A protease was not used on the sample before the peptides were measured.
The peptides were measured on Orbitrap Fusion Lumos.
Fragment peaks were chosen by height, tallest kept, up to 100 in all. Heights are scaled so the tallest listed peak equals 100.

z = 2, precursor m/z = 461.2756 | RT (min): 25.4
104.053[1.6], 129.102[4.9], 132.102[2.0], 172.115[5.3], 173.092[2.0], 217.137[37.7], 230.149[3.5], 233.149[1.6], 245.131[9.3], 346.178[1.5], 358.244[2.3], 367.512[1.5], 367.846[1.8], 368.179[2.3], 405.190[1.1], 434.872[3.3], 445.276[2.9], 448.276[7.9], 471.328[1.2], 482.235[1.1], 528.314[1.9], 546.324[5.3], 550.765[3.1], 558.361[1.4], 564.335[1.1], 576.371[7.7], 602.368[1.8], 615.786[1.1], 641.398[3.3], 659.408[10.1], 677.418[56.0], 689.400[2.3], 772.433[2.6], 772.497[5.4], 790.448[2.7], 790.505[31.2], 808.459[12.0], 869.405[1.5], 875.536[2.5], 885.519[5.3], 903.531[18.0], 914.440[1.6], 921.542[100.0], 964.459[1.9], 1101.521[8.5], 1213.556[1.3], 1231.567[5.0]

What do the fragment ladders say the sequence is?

Precursor m/z 461.2756, charge 2+, neutral mass 920.537 Da.

y ladder, starting at 19.018 for water plus a proton, read from the C-terminus:
y1 132.102: +113.084 = L/I
y2 233.149: +101.047 = T
y4 448.276: +215.127 = a gap that may be K + S (this step gives no order)
y5 576.371: +128.095 = K
y6 677.418: +101.047 = T
y7 790.505: +113.087 = L/I
Taking the last y ion from MH+ leaves 131.04 = M

b series, reading in from the N-terminus, initial value a proton (1.007):
b2 245.131: +244.124 = a gap that may be F + P, or L/I + M (this step gives no order)
b3 346.178: +101.047 = T
b5 602.368: +256.190 = perhaps K + K
b6 689.400: +87.032 = S
b7 790.448: +101.048 = T
Subtracting water and the last b ion from MH+: 113.09 = L/I

Across the two ladders, b 602.368 to the complement of y 448.276: 128.09 = K

For the matched peptide, MLTKKSTL, the calculated mass is 920.536 Da. The steps do not tell L from I, so the letters chosen there are not shown by the ladders.

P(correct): 0.99
Identified fragments:
imm. M 104.053
y1 132.102
a2 217.137
TK internal 230.149
y2 233.149
b2 245.131
b3 346.178
TKK internal 358.244
TKKS internal 445.276
y4 448.276
LTKK internal 471.328
y5-18 558.361
y5 576.371
b5 602.368
y6-18 659.408
y6 677.418
b6 689.400
b7-18 772.433
y7-18 772.497
b7 790.448
y7 790.505
prec 921.542